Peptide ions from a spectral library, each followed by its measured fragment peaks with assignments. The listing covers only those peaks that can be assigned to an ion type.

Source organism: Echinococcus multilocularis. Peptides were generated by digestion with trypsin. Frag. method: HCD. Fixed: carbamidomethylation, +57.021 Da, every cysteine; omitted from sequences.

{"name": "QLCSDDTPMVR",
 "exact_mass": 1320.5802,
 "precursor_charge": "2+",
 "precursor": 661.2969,
 "peaks": {"101.07": [12, "a1+"], "133.04": [100, "C(cam) immonium"], "158.09": [10, "y1-NH3+"], "175.12": [47, "y1+"], "214.15": [70, "a2+"], "217.08": [5, "int DT"], "220.08": [10, "int CS-CO"], "224.14": [41, "b2-H2O+"], "225.12": [20, "b2-NH3+"], "229.10": [5, "int PM"], "242.15": [26, "b2+"], "248.07": [7, "int CS"], "257.16": [5, "y2-NH3+"], "274.19": [9, "y2+"], "363.10": [7, "int CSD"], "384.17": [10, "b3-H2O+"], "385.15": [32, "b3-NH3+"], "402.18": [8, "b3+"], "405.23": [5, "y3+"], "478.12": [6, "int CSDD"], "485.26": [14, "y4-NH3+"], "502.28": [72, "y4+"], "603.33": [93, "y5+"], "652.29": [44, "precursor-H2O++"], "700.34": [6, "y6-H2O+"], "701.25": [12, "b6-H2O+"], "718.35": [48, "y6+"], "833.38": [37, "y7+"], "902.40": [9, "y8-H2O+"], "920.41": [77, "y8+"], "1062.43": [6, "y9-H2O+"], "1063.41": [10, "y9-NH3+"], "1080.44": [78, "y9+"]}}
Assignment confidence: confident

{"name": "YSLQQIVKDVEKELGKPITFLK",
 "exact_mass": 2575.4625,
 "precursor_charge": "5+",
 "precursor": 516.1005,
 "peaks": {"183.15": [28, "int PI-CO"], "186.12": [29, "int GK"], "201.12": [27, "int SL"], "211.14": [12, "int PI"], "214.16": [14, "int LQ-CO"], "221.13": [12, "int TF-CO"], "223.11": [67, "a2+"], "228.17": [9, "int VK"], "242.15": [29, "int LQ"], "249.12": [11, "int TF"], "251.10": [26, "b2+"], "257.12": [18, "int QQ"], "260.20": [23, "y2+"], "312.19": [8, "int PIT"], "346.18": [9, "b3-H2O+"], "359.73": [44, "y6++"], "370.21": [13, "int LQQ"], "407.27": [15, "y3+"], "459.26": [12, "int PITF"], "508.31": [45, "y4+"], "508.82": [10, "y9++"], "582.34": [19, "y15+++"], "615.36": [8, "y16+++"], "621.40": [15, "y5+"], "637.39": [16, "y11++"], "718.45": [100, "y6+"], "808.97": [16, "y14++"], "873.01": [19, "y15++"], "903.57": [30, "y8+"], "922.54": [15, "y16++"], "1016.65": [15, "y9+"], "1145.68": [12, "y10+"]}}
Assignment confidence: confident

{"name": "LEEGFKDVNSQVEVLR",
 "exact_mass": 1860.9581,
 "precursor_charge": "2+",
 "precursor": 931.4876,
 "peaks": {"175.12": [26, "y1+"], "187.07": [5, "int EG"], "215.14": [23, "a2+"], "243.13": [35, "b2+"], "276.17": [8, "int FK"], "288.20": [13, "y2+"], "316.12": [7, "int EEG"], "334.14": [5, "int EGF"], "372.18": [5, "b3+"], "387.27": [16, "y3+"], "429.20": [9, "b4+"], "448.22": [6, "int GFKD"], "516.32": [15, "y4+"], "615.38": [11, "y5+"], "643.85": [20, "y11++"], "717.39": [7, "y12++"], "743.44": [8, "y6+"], "745.90": [16, "y13++"], "801.92": [9, "y14-NH3++"], "810.42": [18, "y14++"], "819.39": [14, "b7+"], "830.48": [26, "y7+"], "865.94": [4, "y15-H2O++"], "874.94": [7, "y15++"], "900.45": [4, "b8-H2O+"], "918.46": [7, "b8+"], "922.48": [7, "precursor-H2O++"], "922.98": [8, "precursor-NH3++"], "927.48": [5, "y8-NH3+"], "944.52": [62, "y8+"], "1032.51": [5, "b9+"], "1043.58": [53, "y9+"], "1141.58": [9, "y10-NH3+"], "1158.61": [100, "y10+"], "1286.70": [45, "y11+"], "1433.77": [5, "y12+"], "1490.80": [13, "y13+"]}}
Assignment confidence: confident

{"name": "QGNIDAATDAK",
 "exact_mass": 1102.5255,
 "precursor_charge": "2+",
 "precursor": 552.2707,
 "peaks": {"84.05": [42, "Q-NH3 immonium"], "84.08": [53, "K-NH3 immonium"], "86.10": [100, "L/I immonium"], "87.06": [13, "N immonium"], "88.04": [13, "D immonium"], "101.07": [27, "a1+"], "129.10": [88, "y1-H2O+"], "130.09": [26, "y1-NH3+"], "147.11": [48, "y1+"], "158.09": [35, "a2+"], "168.08": [22, "b2-H2O+"], "169.06": [21, "b2-NH3+"], "186.09": [47, "b2+"], "199.07": [9, "int TD-H2O"], "200.14": [21, "y2-H2O+"], "217.08": [11, "int TD"], "218.15": [80, "y2+"], "258.11": [9, "int DAA"], "282.12": [10, "b3-H2O+"], "283.10": [69, "b3-NH3+"], "285.15": [14, "int GNI"], "300.13": [20, "b3+"], "333.18": [21, "y3+"], "359.16": [9, "int DAAT"], "396.19": [11, "b4-NH3+"], "434.22": [24, "y4+"], "505.26": [26, "y5+"], "510.23": [17, "b5-H2O+"], "543.27": [34, "precursor-H2O++"], "576.30": [56, "y6+"], "581.27": [9, "b6-H2O+"], "673.31": [14, "y7-H2O+"], "691.32": [61, "y7+"], "804.41": [21, "y8+"], "868.38": [22, "b9-H2O+"]}}
Assignment confidence: confident

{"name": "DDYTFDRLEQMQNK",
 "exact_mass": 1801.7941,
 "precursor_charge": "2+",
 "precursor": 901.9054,
 "peaks": {"129.10": [96, "y1-H2O+"], "130.09": [27, "y1-NH3+"], "136.08": [100, "Y immonium"], "147.11": [29, "y1+"], "203.07": [7, "a2+"], "231.06": [16, "b2+"], "243.11": [8, "int QN"], "243.15": [8, "y2-H2O+"], "244.13": [22, "y2-NH3+"], "260.11": [10, "int QM"], "261.16": [57, "y2+"], "265.12": [8, "int YT"], "371.20": [18, "y3-H2O+"], "372.19": [26, "y3-NH3+"], "389.21": [9, "y3+"], "394.12": [17, "b3+"], "477.16": [11, "b4-H2O+"], "495.17": [14, "b4+"], "520.25": [13, "y4+"], "523.78": [8, "y8++"], "631.29": [7, "y5-NH3+"], "648.31": [9, "y5+"], "786.88": [23, "y12++"], "890.43": [12, "y7+"], "893.39": [10, "precursor-NH3++"], "913.37": [12, "b7+"], "1026.45": [11, "b8+"], "1029.51": [6, "y8-NH3+"], "1127.50": [15, "a9+"], "1155.50": [33, "b9+"], "1255.56": [9, "a10+"], "1283.56": [35, "b10+"], "1308.63": [8, "y10+"], "1414.59": [16, "b11+"], "1514.66": [19, "a12+"], "1542.65": [16, "b12+"]}}
Assignment confidence: confident

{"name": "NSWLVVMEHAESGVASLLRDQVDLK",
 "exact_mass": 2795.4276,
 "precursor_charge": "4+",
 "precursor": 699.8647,
 "peaks": {"199.14": [13, "int VV"], "202.08": [34, "b2+"], "209.10": [15, "int HA"], "213.16": [27, "int LV"], "242.19": [13, "y2-H2O+"], "246.12": [15, "int SW-CO"], "249.10": [7, "int EH-H2O"], "260.20": [100, "y2+"], "261.09": [6, "int ME"], "267.11": [10, "int EH"], "272.18": [27, "int WL-CO"], "274.12": [18, "int SW"], "300.17": [23, "int WL"], "312.23": [15, "int LVV"], "338.14": [9, "int EHA"], "360.16": [8, "int VME"], "370.15": [26, "b3-H2O+"], "371.13": [18, "b3-NH3+"], "375.22": [16, "y3+"], "387.20": [8, "int SWL"], "388.16": [60, "b3+"], "398.15": [14, "int MEH"], "399.24": [9, "int WLV"], "497.22": [8, "int VMEH"], "602.35": [7, "y5+"], "613.33": [21, "y17+++"], "733.05": [26, "y20+++"], "750.92": [17, "y14++"], "766.07": [22, "y21+++"], "803.77": [14, "y22+++"], "815.44": [16, "y15++"], "850.96": [32, "y16++"], "919.50": [36, "y17++"], "984.01": [14, "y18++"], "1049.53": [23, "y19++"], "1099.07": [17, "y20++"], "1148.59": [6, "y21++"], "1186.67": [8, "y10+"], "1257.72": [14, "y11+"]}}
Assignment confidence: confident